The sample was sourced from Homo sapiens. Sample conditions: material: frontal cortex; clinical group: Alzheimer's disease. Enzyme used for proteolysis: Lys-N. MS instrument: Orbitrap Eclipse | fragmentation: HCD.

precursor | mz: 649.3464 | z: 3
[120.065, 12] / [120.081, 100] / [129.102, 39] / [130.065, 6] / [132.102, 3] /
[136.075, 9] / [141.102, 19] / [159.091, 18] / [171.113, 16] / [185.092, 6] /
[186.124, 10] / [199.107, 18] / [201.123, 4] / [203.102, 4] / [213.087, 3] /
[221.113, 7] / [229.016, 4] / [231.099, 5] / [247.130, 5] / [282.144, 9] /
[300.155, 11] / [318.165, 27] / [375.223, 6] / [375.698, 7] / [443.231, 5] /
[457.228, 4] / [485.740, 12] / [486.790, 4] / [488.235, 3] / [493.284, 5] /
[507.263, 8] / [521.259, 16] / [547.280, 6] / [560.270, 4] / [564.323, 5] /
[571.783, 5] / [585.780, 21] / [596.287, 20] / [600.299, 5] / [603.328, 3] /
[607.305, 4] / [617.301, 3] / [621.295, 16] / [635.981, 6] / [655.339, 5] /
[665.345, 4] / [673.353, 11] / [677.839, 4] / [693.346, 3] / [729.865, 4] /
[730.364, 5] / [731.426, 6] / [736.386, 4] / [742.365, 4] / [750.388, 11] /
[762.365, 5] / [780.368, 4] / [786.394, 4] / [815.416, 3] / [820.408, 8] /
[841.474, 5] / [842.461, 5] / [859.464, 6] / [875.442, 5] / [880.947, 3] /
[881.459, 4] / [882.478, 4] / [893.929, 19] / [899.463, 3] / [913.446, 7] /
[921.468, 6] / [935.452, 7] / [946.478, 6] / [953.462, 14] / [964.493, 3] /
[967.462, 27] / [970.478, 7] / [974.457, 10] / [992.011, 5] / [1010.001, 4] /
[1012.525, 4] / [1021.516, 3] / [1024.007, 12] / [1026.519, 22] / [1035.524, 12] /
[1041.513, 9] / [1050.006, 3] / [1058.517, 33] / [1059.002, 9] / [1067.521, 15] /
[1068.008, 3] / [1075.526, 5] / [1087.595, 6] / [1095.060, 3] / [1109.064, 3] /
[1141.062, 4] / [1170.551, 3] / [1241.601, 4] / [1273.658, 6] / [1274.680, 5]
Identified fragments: 132.102 [y(1)]; 247.130 [y(2)]; 375.223 [y(3)]; 603.328 [y(5)]; 731.426 [y(6)]; 486.790 [y(8)(2+)]; 1087.595 [y(9)]; 1273.658 [y(10)]; 880.947 [y(15)(2+)]; 186.124 [b(1)]; 560.270 [b(5)]; 673.353 [b(6)]; 974.457 [b(8)]; 729.865 [b(12)(2+)]; 786.394 [b(13)(2+)]; 841.474 [y(7)-H2O]; 842.461 [y(7)-NH3]; 655.339 [b(6)-H2O]; 899.463 [b(15)-NH3(2+)]; 159.091 [imm W]; 730.364 [b(12)(2+) isotope]
Top candidate: (+57.02)-KSADTLWDIQKDLKDL
Assignment confidence: speculative
Other possibilities: KSAD(+57.02)TLWDIQKDLKDL - speculative; K(+57.02)SADTLWDIQKDLKDL - speculative
The fragments leave the site open.
Neutral mass: 1945.017 Da